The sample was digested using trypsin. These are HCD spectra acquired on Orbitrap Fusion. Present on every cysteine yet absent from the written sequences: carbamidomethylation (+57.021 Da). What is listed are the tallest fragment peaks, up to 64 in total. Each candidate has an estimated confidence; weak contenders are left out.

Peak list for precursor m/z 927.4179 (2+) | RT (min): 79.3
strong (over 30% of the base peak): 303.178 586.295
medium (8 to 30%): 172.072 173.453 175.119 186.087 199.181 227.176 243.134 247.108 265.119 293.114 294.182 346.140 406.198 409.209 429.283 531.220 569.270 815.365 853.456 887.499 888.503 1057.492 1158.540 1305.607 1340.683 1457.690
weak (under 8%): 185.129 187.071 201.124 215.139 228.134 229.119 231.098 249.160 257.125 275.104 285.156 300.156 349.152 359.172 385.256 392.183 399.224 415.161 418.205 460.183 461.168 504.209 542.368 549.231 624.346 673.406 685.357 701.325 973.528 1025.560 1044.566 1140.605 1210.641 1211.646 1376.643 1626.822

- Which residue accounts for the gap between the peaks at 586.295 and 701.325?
  A difference of 115.030 is observed; it matches aspartate (D), residue mass 115.027.

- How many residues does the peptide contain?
  Residue count: 16.

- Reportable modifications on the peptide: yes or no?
  No.

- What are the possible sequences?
  1. EYANAFTELNDPADQR: very high, 99%

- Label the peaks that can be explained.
  175.12 (y1), 186.09 (AN internal), 187.07 (AD internal), 215.14 (EL-CO internal), 228.13 (LN internal), 231.10 (TE internal), 243.13 (EL internal), 257.13 (ANA internal), 265.12 (a2), 275.10 (b2-H2O), 293.11 (b2), 303.18 (y2), 346.14 (b3-H2O), 349.15 (YAN internal), 418.21 (y3), 460.18 (b4-H2O), 461.17 (b4-NH3), 531.22 (b5-H2O), 549.23 (b5), 569.27 (y5-NH3), 586.30 (y5), 701.33 (y6), 815.37 (y7), 1057.49 (y9), 1158.54 (y10), 1305.61 (y11), 1376.64 (y12)

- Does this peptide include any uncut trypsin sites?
  The peptide contains none.

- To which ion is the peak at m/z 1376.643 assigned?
  The m/z 1376.643 peak is y12, meaning the last 12 residues (AFTELNDPADQR), charge 1+.

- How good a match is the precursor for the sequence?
  Calculated m/z 927.4187 implies an error of -0.8 ppm.

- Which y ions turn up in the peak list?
  y1, y2, y3, y5, y6, y7, y9, y10, y11 and y12.